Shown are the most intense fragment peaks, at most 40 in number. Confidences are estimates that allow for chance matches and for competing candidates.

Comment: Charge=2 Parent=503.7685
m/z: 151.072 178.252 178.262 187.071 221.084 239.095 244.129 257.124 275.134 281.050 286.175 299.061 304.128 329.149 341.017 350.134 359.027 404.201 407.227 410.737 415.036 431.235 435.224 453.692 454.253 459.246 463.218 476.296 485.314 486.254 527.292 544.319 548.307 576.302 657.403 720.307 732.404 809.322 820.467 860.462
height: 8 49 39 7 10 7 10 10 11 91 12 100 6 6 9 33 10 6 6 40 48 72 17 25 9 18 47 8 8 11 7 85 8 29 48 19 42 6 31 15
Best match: GEYIIRQGA
P(correct): 0.99
Molecular formula: C44H71N13O14
Theoretical neutral mass: 1005.5243 Da
Bond coverage: 7 of 8
Protein match: cGMP-dependent protein kinase 1 (PRKG1, Q13976)
Protein's organism: Homo sapiens
Neutral mass: 1005.522 Da
Residues whose order the peaks leave open: G1-E2
Peak identities:
mz,ion
187.07,b2+
257.12,y3-H2O+
275.13,y3+
350.13,b3+
410.74,y7++
431.24,y4+
435.22,a4+
459.25,b8++
463.22,b4+
527.29,y5-NH3+
544.32,y5+
548.31,a5+
576.30,b5+
657.40,y6+
732.40,b6+
820.47,y7+
860.46,b7+

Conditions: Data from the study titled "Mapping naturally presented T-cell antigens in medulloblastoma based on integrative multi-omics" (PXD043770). This sample is of Homo sapiens origin. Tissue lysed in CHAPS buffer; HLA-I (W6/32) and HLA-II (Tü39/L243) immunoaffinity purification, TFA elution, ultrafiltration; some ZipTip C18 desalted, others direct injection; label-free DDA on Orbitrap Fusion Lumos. The sample: material: brain tumor tissue; clinical group: medulloblastoma; extract: HLA class I immunoprecipitation (W6/32). No protease step here; the peptides were measured undigested. Peptides were fragmented with CID and the spectra were recorded on Orbitrap Fusion Lumos.